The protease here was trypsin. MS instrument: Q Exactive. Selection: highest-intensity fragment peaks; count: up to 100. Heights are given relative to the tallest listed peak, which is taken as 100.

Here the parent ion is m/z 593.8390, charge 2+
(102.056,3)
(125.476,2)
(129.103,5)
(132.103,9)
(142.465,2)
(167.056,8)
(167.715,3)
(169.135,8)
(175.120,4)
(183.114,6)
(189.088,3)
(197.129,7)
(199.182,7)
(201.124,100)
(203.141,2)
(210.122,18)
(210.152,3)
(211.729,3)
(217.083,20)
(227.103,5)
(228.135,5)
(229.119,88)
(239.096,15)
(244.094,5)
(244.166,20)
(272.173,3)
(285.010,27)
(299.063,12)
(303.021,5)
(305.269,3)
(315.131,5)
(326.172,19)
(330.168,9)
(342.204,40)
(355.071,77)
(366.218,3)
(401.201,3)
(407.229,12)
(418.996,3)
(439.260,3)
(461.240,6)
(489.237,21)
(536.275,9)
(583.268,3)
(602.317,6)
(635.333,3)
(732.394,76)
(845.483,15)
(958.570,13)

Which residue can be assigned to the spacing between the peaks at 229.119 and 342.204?
The residue matching the gap of 113.085 is leucine or isoleucine (L/I), residue mass 113.084.

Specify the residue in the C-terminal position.
Lysine, written K.

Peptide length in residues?
10 amino acid residues.

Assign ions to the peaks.
y2 (244.17); y3 (407.23); y4 (536.28); y5 (635.33); y6 (732.39); y7 (845.48); y8 (958.57); b2 (229.12); b3 (342.20); y1-18 (129.10); a2 (201.12); int PV-28 (169.14); int PV (197.13); int PVE (326.17); int LPVE (439.26); int PVEY (489.24); imm. E (102.06)

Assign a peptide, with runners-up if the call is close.
DILLPVEYPK 99%

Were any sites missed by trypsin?
No site was missed.

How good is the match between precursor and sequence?
The calculated m/z is 593.8395, so the error is -0.9 ppm.

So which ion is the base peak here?
The ion a2 accounts for m/z 201.124: the first 2 residues (DI), charge 1+, minus CO.